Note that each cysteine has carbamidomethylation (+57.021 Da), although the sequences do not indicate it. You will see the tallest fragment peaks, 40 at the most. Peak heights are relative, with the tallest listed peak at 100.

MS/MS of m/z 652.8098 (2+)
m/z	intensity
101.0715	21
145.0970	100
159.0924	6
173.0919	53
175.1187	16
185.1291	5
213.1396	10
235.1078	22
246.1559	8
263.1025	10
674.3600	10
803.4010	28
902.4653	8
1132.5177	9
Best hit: TADDVEEWIAR, probability 99%
Modified residues: none
Elemental formula: C56H85N15O21
Calculated monoisotopic mass: 1303.6044 Da
Precursor error: +0.5 ppm
Intensity explained: 80%
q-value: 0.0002
Precursor neutral mass: 1303.605 Da
Marked peaks:
101.0715	21	?
145.0970	100	a2
159.0924	6	imm(W)
173.0919	53	b2
175.1187	16	y1
185.1291	5	int. IA
213.1396	10	?
235.1078	22	?
246.1559	8	y2
263.1025	10	?
674.3600	10	y5
803.4010	28	y6
902.4653	8	y7
1132.5177	9	y9

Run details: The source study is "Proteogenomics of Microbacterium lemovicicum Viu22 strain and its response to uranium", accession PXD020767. Sample from Microbacterium sp. LEw-1055. The sample: strain: Viu22. The peptides come from proteins digested with trypsin. Mass spectrometer used: Q Exactive HF.